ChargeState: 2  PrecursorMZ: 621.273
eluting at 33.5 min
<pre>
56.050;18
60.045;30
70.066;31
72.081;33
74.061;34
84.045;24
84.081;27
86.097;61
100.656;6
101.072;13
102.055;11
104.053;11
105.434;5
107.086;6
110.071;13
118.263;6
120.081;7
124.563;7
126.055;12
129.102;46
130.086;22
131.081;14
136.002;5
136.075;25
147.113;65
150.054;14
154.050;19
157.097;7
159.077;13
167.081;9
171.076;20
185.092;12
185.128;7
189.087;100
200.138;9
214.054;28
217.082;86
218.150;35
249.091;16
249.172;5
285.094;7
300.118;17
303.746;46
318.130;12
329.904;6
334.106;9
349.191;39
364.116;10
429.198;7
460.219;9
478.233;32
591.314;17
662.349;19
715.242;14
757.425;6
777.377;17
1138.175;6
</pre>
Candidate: SETM(ox)DAIEMAK
How sure: 99%
Modifications: oxidation on M4
Formula: C49H84N12O21S2
Calculated monoisotopic mass: 1240.5315 Da
Explained intensity: 65%
Bonds covered: 9 of 10
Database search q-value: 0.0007
Protein: Enolase (eno, A0A3F3HFR4)
Neutral mass: 1240.531 Da
Cleavage: one end was not made by the enzyme
Residues whose order the peaks leave open: S1-E2
Assigned peaks: a1+ at 60.05, imm T at 74.06, imm E-H2O at 84.05, imm K-NH3 at 84.08, imm L/I at 86.10, imm E at 102.06, imm M at 104.05, y1-H2O+ at 129.10, y1-NH3+ at 130.09, y1+ at 147.11, int. AI at 185.13, a2+ at 189.09, y2-H2O+ at 200.14, b2+ at 217.08, y2+ at 218.15, int. TM(ox) at 249.09, b3-H2O+ at 300.12, b3+ at 318.13, int. M(ox)DA at 334.11, y3+ at 349.19, int. TM(ox)D at 364.12, int. DAIE at 429.20, y4-H2O+ at 460.22, y4+ at 478.23, y5+ at 591.31, y6+ at 662.35, y7+ at 777.38

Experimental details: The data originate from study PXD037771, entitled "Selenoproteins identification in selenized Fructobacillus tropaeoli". Derived from Fructobacillus tropaeoli. Recorded for this sample: strain: CRL 2034; material: cell-free extract; medium: MRSf; time: 24 h growth; extract: size-exclusion chromatography selenium peak fraction, trypsin digest. Protease: trypsin. Fragmentation by HCD; spectra measured on Q Exactive HF.